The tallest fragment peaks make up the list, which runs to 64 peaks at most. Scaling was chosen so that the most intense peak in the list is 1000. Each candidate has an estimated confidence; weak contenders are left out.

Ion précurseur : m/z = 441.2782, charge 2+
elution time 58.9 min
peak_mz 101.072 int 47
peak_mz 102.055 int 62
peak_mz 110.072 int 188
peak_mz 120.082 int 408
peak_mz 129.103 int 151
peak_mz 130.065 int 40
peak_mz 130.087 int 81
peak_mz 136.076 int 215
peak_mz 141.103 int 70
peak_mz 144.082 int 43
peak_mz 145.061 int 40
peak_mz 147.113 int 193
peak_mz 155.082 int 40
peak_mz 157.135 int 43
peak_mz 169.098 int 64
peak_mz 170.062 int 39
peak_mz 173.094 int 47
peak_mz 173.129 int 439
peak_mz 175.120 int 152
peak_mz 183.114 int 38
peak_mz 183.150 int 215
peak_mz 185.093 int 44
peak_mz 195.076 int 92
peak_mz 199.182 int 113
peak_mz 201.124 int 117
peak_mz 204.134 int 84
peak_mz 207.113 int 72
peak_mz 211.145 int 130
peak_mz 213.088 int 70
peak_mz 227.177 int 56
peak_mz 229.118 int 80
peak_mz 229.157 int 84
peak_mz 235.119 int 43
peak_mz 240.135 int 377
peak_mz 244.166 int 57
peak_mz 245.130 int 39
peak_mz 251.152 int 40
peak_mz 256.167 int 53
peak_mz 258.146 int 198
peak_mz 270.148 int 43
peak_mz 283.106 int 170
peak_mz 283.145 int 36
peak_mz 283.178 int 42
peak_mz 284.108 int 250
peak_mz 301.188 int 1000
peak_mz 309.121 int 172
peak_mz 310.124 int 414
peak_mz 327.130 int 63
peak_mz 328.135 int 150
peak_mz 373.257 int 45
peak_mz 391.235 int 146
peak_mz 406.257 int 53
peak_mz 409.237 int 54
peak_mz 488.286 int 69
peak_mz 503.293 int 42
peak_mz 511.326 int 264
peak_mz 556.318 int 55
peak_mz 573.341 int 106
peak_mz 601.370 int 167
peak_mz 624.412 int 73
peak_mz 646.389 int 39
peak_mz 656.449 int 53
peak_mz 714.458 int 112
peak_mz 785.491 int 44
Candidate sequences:
1) GSLLPIPGK: very high, 99%
Modifications: none; Chemical formula: C41H72N10O11; Monoisotopic mass: 880.5382 Da; Error: +4.1 ppm; Share of listed intensity explained: 32%; Bond coverage: 6 of 8; Protein: Protein YIPF1 (YIPF1, Q9Y548); Organism: Homo sapiens; Precursor neutral mass: 880.542 Da
Fragment assignments:
| m/z | ion |
|---|---|
| 129.10 | y_1-H2O |
| 130.09 | y_1-NH3 |
| 145.06 | b_2 |
| 147.11 | y_1 |
| 204.13 | y_2 |
| 240.14 | b_3-H2O |
| 256.17 | y_5(2+) |
| 258.15 | b_3 |
| 283.18 | y_3-H2O |
| 301.19 | y_3 |
| 511.33 | y_5 |
| 624.41 | y_6 |

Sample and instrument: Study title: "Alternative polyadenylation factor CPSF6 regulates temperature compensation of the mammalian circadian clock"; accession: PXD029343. The sample was prepared from Homo sapiens. Sample conditions: strain: U-2 OS; material: cells. Digestion: trypsin. Fragmentation: HCD; instrument: Q Exactive HF.